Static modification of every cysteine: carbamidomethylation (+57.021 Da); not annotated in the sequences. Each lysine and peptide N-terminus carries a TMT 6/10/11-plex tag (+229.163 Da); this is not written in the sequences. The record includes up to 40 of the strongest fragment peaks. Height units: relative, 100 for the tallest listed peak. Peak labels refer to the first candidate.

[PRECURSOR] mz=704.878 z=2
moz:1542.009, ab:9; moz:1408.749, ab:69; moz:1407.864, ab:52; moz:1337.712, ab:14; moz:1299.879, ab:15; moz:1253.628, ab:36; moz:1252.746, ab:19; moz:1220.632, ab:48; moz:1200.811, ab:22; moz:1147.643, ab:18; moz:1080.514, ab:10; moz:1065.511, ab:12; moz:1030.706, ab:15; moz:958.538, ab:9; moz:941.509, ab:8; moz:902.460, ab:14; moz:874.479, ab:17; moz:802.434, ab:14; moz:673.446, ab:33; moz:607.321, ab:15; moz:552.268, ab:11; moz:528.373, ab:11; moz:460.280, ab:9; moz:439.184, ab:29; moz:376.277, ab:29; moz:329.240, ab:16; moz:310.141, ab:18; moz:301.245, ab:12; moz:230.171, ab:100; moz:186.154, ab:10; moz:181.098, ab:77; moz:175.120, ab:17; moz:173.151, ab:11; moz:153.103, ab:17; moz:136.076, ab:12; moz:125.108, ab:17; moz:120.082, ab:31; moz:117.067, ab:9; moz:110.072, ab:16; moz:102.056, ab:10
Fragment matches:
607.321,y5+
1080.514,y9+
329.240,b1+
460.280,b2+
802.434,b5+
958.538,b6+
1220.632,b8+
941.509,b6-NH3+
301.245,a1+
1408.749,precursor+
120.082,F immonium
230.171,tag ion
Plausible peptides:
- VMNLDRFDVA [almost certain, 99%]
Formula: C59[13C]4H102N15[15N]O18S | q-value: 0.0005 | Taxon: Cupriavidus necator | Neutral mass: 1407.741 Da

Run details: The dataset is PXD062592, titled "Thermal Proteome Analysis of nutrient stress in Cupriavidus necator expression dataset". Taxon: Cupriavidus necator H16. Cells lysed in urea or heated over a 30–100 °C gradient then lysed; tryptic digestion, TMT-10plex labelling for thermal profiling; nano-LC C18, 300 min gradient; Q Exactive positive mode, top-12 DDA HCD; MaxQuant search. Recorded for this sample: strain: H16; material: cells. enzyme=trypsin. Data acquired on Q Exactive. Processing: isotope clusters collapsed and converted to charge 1; other peaks left as measured.